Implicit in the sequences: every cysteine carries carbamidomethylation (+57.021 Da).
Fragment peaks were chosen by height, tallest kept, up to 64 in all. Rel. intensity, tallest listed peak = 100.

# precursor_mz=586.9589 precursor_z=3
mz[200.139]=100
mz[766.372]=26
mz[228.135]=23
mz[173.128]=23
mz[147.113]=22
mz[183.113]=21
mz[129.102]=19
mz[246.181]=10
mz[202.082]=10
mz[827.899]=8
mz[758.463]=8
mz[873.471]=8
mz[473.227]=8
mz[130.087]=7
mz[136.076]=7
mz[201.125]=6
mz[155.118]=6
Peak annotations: 147.113 = y1, 246.181 = y2, 873.471 = y7, 766.372 = y13++, 228.135 = b2, 129.102 = y1-H2O, 130.087 = y1-NH3, 200.139 = a2, 173.128 = int LS-CO, 183.113 = int LS-H2O, 201.125 = int LS, 202.082 = int SN
Ranking:
#1 NLSNEEQADQVREVK (confidence 90%)
Modifications: none; Elemental formula: C71H119N23O29; Theoretical neutral mass: 1757.8544 Da; Error: +0.3 ppm; Backbone bonds with an ion: 4 of 14; Organism: Caulobacter vibrioides; Order not fixed by the main ion series: N1-L2, S3-A8, D9-E13

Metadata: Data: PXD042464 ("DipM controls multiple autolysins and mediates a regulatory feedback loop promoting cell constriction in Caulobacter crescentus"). Source species: Caulobacter vibrioides. Experimental condition: strain: NA1000 derivative; material: cells; extract: anti-FLAG co-immunoprecipitation after formaldehyde crosslinking. The peptides result from digestion with trypsin. Acquisition details: instrument Q Exactive Plus, fragmentation HCD.